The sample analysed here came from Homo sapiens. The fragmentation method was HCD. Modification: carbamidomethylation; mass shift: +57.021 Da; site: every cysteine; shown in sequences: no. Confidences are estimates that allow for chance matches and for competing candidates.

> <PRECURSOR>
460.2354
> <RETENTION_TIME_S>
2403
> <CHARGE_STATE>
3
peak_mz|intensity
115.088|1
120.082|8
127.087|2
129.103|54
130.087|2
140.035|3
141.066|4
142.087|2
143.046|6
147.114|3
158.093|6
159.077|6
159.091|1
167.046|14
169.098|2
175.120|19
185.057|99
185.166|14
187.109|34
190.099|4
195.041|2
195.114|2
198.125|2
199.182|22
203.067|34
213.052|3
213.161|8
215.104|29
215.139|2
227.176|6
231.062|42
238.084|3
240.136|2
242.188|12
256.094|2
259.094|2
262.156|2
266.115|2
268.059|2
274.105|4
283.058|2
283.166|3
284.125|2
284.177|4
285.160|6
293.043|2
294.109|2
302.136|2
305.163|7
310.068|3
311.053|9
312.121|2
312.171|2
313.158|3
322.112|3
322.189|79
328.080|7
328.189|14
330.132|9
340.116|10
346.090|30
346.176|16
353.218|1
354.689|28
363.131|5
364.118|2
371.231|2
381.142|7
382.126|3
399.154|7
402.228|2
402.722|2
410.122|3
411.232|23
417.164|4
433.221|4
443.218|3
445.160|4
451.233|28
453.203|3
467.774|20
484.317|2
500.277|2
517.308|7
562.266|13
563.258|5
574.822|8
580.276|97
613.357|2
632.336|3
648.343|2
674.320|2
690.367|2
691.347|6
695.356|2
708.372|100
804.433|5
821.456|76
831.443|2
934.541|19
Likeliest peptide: DDDVILKEEFR, probability 99%
Mods: none | Molecular formula: C60H95N15O22 | Theoretical neutral mass: 1377.6776 Da | Mass error: +4.9 ppm | Intensity explained: 73% | Neutral mass: 1377.684 Da
Ion assignments:
- F immonium, 120.082
- y(1)-NH3, 158.093
- y(1), 175.120
- VI-CO internal, 185.166
- DV-CO internal, 187.109
- IL-CO internal, 199.182
- a(2), 203.067
- b(2)-H2O, 213.052
- VI internal, 213.161
- DV internal, 215.104
- IL internal, 227.176
- b(2), 231.062
- LK internal, 242.188
- EE internal, 259.094
- y(2)-NH3, 305.163
- y(2), 322.189
- b(3)-H2O, 328.080
- DVI internal, 328.189
- DDV internal, 330.132
- b(3), 346.090
- y(5)-NH3++, 346.176
- LKE-H2O internal, 353.218
- y(5)++, 354.689
- LKE internal, 371.231
- y(6)-H2O++, 402.228
- y(6)-NH3++, 402.722
- y(6)++, 411.232
- a(4), 417.164
- y(3)-H2O, 433.221
- DDVI internal, 443.218
- b(4), 445.160
- y(3), 451.233
- y(7)++, 467.774
- ILKE internal, 484.317
- LKEE internal, 500.277
- y(8)++, 517.308
- y(4)-H2O, 562.266
- y(9)++, 574.822
- y(4), 580.276
- y(10)++, 632.336
- y(5)-H2O, 690.367
- y(5)-NH3, 691.347
- y(5), 708.372
- y(6)-NH3, 804.433
- y(6), 821.456
- y(7), 934.541